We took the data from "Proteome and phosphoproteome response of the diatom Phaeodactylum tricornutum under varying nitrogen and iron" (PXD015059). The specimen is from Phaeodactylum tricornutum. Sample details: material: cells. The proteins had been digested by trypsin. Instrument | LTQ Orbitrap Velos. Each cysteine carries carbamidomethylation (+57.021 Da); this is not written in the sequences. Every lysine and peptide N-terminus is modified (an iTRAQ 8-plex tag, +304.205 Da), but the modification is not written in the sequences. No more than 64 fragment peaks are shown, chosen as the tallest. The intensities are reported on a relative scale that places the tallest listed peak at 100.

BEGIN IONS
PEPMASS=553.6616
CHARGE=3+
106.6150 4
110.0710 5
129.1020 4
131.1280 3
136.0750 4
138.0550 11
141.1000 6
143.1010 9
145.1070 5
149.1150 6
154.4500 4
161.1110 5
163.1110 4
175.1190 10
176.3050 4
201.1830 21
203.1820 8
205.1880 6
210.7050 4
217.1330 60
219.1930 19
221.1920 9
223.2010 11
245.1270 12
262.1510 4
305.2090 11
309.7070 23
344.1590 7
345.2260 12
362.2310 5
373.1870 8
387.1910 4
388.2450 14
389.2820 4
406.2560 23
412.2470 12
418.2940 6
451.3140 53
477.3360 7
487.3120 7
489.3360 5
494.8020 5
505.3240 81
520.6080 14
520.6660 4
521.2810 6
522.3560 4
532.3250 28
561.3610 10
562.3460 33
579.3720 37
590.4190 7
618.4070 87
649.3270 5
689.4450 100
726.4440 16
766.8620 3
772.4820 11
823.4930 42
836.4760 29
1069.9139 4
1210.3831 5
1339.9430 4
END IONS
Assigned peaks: internal PF-CO 217.1330; internal PF 245.1270; tag ion 305.2090; b1 406.2560; y4(2+) 412.2470; y1 451.3140; b2-H2O 487.3120; b2 505.3240; y6(2+) 521.2810; prec-CH4SO(3+) 532.3250; y2-H2O 561.3610; y2-NH3 562.3460; y2 579.3720; a3 590.4190; b3 618.4070; b4 689.4450; y3 726.4440; b5-CH4SO 772.4820; y4 823.4930; b5 836.4760
Sequence: TVLAM[+15.9949]PFQK
ID confidence: 0.99
Close rivals: -
Modified residues: oxidation on M5
Formula: C62[13C]14H127N17[15N]2O19S
Precursor error: -3.4 ppm
Bonds covered: 8 of 8
From protein: Uncharacterized protein (PTTT1_LOCUS17549, A0A8J9X3T6)
Residues the ladder does not order: none